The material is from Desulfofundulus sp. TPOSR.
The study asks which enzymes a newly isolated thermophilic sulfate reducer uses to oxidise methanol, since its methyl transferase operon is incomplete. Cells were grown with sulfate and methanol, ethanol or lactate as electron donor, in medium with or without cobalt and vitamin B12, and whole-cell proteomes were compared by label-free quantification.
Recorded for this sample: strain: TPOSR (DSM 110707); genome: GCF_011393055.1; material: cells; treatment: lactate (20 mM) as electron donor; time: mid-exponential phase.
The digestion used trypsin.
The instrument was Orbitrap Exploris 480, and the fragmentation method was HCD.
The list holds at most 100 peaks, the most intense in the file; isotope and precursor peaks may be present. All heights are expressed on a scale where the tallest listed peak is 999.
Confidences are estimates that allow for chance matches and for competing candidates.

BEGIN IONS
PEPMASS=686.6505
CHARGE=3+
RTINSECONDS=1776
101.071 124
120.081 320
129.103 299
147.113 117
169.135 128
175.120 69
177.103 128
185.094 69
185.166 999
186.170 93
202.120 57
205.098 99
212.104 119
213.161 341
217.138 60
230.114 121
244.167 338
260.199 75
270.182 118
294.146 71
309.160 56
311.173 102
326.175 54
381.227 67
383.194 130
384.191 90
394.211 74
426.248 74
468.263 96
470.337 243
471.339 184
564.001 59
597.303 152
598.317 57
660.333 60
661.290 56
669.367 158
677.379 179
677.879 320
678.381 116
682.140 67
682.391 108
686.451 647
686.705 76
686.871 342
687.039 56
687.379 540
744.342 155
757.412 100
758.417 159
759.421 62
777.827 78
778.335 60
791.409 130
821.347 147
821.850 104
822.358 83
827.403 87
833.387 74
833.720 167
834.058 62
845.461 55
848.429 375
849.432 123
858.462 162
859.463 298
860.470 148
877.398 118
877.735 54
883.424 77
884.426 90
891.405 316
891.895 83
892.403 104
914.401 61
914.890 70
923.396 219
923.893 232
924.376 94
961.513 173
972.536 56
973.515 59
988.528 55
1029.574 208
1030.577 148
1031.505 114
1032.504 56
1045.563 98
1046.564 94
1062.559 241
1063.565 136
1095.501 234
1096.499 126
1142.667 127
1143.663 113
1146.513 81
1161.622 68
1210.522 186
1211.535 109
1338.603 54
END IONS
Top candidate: IVGFSTDQDGFFM(ox)ESHPK [0.99]
PTMs: oxidation on M13; Precursor error: +4.7 ppm; Matched intensity: 44%; Bonds covered: 14 of 17; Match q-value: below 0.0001; Observed mass: 2056.930 Da; Order not shown by the fragments: I1-V2, T6-D7, G10-F11
Peak labels: Imm-Q = 101.071, Imm-F = 120.081, y1-H2O = 129.103, y1 = 147.113, int GF-CO = 177.103, a2 = 185.166, a2 iso1 = 186.170, int GF = 205.098, b2 = 213.161, y2 = 244.167, b3 = 270.182, y3 = 381.227, y4 = 468.263, y5 = 597.303, y11-NH3++ = 661.290, y6 = 744.342, y13++ = 777.827, y13++ iso1 = 778.335, y14++ = 821.347, y14++ iso1 = 821.850, y14++ iso2 = 822.358, y7-CH4SO = 827.403, b8 = 848.429, b8 iso1 = 849.432, y7 = 891.405, y7 iso1 = 892.403, y16-H2O++ = 914.401, y16-NH3++ = 914.890, y16++ = 923.396, y16++ iso1 = 923.893, y9-CH4SO = 1031.505, y9-CH4SO iso1 = 1032.504, y9 = 1095.501, y9 iso1 = 1096.499, y10 = 1210.522, y10 iso1 = 1211.535, y11 = 1338.603